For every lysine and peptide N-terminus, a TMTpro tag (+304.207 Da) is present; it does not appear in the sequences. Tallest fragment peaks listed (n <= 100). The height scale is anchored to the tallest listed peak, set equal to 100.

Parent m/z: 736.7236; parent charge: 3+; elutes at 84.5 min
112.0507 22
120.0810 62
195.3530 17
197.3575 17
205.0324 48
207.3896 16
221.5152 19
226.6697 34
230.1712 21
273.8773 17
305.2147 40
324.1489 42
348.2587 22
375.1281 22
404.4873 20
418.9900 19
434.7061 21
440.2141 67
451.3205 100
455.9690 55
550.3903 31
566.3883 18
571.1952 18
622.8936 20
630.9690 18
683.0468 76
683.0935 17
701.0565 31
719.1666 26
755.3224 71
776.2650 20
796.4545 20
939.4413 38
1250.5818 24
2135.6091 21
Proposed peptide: C[Dioxidation]GEEIAVQFVDMVK, 0.40
What each peak is:
imm. F 120.0810
cleaved tag 305.2147
b1 440.2141
y1 451.3205
y2 550.3903
b4 755.3224
y4 796.4545
b6 939.4413

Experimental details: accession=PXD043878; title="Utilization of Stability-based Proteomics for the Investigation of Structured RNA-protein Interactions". Sample origin: Homo sapiens. The protein sample was treated with trypsin for digestion. MS/MS on Orbitrap Exploris 480, fragmentation by HCD.